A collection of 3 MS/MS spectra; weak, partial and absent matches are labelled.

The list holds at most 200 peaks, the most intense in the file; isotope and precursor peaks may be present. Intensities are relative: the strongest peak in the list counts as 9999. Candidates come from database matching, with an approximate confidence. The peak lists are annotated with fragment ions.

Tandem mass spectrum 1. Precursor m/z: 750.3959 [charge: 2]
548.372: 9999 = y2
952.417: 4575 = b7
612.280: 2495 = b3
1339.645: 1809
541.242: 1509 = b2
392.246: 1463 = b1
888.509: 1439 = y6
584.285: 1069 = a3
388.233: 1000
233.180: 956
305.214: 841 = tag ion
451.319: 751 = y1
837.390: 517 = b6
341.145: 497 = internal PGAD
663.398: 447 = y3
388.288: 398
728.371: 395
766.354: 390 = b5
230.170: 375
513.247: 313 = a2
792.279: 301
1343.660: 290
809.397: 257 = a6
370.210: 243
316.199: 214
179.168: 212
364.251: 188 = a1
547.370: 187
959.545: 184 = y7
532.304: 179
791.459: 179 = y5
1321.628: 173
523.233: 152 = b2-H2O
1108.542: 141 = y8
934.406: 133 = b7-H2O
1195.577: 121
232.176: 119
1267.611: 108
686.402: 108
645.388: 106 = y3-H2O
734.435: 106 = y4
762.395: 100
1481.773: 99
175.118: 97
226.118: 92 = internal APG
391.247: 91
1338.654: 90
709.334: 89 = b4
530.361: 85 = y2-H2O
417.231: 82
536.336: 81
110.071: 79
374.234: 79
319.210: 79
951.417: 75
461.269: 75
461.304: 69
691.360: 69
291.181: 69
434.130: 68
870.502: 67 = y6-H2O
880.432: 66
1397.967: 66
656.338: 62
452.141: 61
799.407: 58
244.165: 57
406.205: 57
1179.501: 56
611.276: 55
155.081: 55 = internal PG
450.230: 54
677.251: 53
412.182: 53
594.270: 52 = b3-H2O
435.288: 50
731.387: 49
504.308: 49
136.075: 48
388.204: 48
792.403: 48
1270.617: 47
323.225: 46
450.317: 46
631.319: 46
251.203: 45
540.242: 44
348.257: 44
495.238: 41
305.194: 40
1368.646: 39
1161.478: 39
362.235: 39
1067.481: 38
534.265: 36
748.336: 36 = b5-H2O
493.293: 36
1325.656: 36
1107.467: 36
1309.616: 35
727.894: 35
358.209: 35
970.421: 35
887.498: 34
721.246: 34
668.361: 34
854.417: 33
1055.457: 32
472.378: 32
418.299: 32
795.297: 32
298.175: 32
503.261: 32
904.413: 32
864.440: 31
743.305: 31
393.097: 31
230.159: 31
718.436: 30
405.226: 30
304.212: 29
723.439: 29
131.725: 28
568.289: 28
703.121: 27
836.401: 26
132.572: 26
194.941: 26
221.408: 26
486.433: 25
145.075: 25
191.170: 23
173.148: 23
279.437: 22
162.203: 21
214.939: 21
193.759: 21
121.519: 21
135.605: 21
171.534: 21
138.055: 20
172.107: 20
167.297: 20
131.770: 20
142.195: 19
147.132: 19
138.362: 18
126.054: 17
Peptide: [+304.2071]-SC[+45.9877]APGADPK[+304.2071] (90%)
Taxon: Mus musculus

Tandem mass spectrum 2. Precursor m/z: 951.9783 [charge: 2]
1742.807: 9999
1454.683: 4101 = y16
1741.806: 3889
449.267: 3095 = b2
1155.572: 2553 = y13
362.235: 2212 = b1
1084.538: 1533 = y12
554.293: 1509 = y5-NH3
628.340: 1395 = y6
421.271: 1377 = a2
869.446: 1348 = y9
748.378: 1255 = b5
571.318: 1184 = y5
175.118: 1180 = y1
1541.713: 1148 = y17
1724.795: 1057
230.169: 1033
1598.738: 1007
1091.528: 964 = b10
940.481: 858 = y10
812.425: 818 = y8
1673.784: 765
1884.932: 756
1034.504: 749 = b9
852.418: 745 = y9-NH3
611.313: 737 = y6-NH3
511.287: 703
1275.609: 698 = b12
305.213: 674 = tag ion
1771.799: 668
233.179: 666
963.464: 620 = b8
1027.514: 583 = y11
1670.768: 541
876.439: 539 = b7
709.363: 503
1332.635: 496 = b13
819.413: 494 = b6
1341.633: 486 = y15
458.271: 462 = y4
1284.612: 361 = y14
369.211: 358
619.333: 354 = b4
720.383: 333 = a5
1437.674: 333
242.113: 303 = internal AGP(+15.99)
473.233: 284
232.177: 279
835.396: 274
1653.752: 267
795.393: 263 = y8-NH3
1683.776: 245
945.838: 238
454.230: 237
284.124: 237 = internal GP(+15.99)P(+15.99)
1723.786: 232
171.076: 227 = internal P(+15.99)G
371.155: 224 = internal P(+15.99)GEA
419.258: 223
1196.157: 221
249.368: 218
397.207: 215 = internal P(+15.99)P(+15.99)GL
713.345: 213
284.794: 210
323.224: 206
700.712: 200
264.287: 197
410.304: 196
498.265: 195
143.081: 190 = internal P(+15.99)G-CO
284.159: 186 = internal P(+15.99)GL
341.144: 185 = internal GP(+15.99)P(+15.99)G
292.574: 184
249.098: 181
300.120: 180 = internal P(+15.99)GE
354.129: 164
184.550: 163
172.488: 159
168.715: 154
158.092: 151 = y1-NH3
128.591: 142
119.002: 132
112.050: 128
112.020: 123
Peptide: (+304.21)-GSP(+15.99)GEAGSAGP(+15.99)AGP(+15.99)P(+15.99)GLR (75%); another sequence or form (25%)

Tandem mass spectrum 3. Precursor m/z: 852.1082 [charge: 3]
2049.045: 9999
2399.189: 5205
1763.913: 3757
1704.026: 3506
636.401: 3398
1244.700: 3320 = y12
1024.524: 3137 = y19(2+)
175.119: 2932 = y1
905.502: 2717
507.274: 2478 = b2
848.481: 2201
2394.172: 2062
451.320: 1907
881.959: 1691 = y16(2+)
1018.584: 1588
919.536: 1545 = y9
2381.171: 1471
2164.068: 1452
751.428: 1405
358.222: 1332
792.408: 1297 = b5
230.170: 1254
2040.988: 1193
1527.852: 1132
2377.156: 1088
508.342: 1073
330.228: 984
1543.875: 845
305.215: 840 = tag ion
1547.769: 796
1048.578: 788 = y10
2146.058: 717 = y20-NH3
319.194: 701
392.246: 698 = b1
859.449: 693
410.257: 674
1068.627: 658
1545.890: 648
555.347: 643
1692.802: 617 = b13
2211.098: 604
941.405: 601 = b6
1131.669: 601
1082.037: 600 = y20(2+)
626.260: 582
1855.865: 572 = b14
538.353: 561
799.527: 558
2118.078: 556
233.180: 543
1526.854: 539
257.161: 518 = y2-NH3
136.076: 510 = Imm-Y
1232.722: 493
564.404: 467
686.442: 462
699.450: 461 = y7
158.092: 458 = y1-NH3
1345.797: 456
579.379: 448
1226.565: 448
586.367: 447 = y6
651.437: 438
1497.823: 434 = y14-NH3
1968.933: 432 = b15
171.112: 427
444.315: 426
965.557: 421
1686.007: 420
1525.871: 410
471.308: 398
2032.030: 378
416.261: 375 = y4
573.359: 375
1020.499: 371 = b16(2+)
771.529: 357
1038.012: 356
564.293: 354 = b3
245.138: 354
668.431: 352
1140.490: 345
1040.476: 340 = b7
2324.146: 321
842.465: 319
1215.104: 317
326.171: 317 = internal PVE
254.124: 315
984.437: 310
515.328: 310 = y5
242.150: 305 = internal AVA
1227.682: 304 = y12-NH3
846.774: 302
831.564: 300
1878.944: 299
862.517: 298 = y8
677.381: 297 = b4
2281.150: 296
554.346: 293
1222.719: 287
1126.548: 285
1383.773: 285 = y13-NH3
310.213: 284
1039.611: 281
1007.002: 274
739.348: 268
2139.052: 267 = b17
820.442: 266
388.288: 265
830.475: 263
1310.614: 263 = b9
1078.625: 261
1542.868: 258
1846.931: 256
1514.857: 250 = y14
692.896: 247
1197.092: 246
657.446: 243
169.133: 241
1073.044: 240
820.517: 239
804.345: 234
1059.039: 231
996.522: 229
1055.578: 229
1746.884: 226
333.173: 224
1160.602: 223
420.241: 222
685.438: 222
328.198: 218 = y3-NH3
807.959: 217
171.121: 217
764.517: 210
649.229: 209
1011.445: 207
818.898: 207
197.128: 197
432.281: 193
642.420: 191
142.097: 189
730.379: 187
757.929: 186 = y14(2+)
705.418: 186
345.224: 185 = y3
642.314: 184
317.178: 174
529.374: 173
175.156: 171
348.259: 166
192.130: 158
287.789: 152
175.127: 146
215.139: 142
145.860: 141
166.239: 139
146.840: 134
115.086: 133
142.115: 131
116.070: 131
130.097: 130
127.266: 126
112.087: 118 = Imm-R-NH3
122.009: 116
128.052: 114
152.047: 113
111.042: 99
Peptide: [+304.2071]-SN[+0.9840]GLDC[+45.9877]VNRPVEGYLAVAAVR (90%)
Taxon: Mus musculus

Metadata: Material from Mus musculus was analysed. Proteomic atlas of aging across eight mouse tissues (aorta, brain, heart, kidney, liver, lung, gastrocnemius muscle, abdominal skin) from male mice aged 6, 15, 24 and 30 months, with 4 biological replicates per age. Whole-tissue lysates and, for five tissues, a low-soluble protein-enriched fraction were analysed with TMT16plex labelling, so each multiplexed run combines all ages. Cleavage enzyme: trypsin. Spectra from Orbitrap Fusion Lumos.